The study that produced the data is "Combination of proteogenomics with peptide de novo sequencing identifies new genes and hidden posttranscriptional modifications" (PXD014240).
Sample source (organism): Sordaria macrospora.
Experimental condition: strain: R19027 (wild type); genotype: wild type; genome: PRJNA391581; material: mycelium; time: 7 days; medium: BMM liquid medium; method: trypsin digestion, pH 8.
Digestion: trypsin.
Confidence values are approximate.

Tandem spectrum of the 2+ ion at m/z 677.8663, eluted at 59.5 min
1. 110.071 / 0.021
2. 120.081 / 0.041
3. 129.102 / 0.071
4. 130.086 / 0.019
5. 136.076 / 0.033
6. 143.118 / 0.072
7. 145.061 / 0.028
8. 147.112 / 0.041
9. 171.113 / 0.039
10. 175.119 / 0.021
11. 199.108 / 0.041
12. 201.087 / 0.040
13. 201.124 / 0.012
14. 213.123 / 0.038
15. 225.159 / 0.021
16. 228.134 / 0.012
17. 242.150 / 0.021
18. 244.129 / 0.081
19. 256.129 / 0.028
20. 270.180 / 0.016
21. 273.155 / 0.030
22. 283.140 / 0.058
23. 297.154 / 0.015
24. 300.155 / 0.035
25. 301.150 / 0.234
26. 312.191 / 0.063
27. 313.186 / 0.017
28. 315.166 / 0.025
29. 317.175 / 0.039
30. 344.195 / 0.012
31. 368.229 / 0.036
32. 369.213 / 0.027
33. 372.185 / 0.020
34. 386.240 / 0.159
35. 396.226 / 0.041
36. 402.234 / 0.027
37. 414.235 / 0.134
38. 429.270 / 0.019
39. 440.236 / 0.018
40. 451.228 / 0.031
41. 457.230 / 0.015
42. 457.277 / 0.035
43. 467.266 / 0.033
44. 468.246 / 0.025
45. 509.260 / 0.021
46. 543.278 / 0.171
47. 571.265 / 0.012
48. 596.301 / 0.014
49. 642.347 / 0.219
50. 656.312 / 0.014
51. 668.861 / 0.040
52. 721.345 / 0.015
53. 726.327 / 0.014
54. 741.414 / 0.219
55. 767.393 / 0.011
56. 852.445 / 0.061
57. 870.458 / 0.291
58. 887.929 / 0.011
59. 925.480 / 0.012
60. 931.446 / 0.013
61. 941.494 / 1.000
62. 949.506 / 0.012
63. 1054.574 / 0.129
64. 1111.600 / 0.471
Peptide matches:
* SGVGIAEVVEN[Ammonia-loss]GLK (fair)
Identified fragments: 129.102 = y1-H2O | 130.086 = y1-NH3 | 143.118 = int GI-CO | 145.061 = b2 | 147.112 = y1 | 171.113 = int GI | 201.087 = int AE | 242.150 = int GIA | 244.129 = b3 | 270.180 = int VGI | 273.155 = a4 | 283.140 = b4-H2O | 300.155 = int AEV | 301.150 = b4 | 386.240 = a5 | 396.226 = b5-H2O | 414.235 = b5 | 457.230 = int EVVE | 467.266 = b6-H2O | 543.278 = y5 | 596.301 = b7-H2O | 642.347 = y6 | 668.861 = prec-H2O 2+ | 741.414 = y7 | 852.445 = y8-H2O | 870.458 = y8 | 941.494 = b10 | 1054.574 = y10 | 1111.600 = y11